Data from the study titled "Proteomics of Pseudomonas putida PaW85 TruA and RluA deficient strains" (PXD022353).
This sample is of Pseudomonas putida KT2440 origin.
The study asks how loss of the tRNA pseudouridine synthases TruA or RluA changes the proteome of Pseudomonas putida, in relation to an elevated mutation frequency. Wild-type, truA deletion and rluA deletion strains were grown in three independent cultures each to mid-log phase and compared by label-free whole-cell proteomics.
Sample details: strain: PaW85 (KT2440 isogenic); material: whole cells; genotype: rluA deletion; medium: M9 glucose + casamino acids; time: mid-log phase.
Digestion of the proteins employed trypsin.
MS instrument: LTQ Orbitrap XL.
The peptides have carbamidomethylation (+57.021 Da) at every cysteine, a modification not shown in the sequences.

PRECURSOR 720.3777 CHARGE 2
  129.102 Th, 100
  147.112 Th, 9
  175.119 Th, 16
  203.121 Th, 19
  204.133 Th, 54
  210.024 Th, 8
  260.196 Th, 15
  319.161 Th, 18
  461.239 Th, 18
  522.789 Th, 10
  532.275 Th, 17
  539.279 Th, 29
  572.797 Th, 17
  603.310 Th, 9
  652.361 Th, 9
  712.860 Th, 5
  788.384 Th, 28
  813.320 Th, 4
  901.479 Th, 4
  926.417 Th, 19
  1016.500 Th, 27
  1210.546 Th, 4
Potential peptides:
1. (pyro)-QAIKDINAAGGVDGK [0.99]
PTMs: cyclisation to pyroglutamate on the N-terminus; Formula: C61H102N18O22; Error: -0.5 ppm; Explained intensity: 73%; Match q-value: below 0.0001; Source protein: Branched-chain amino acids ABC transporter-periplasmic leucine binding subunit (livK, Q88NR4); Location: 51-65; Protein's organism: Pseudomonas putida; Precursor neutral mass: 1438.741 Da; Order not shown by the fragments: Q1-I3, N7-A8, G10-V12
Explained peaks:
y1-H2O	129.102
y1	147.112
y2	204.133
y3	319.161
y6	532.275
b5	539.279
y12 2+	572.797
y7	603.310
b6	652.361
y9	788.384
y10	901.479
y11	1016.500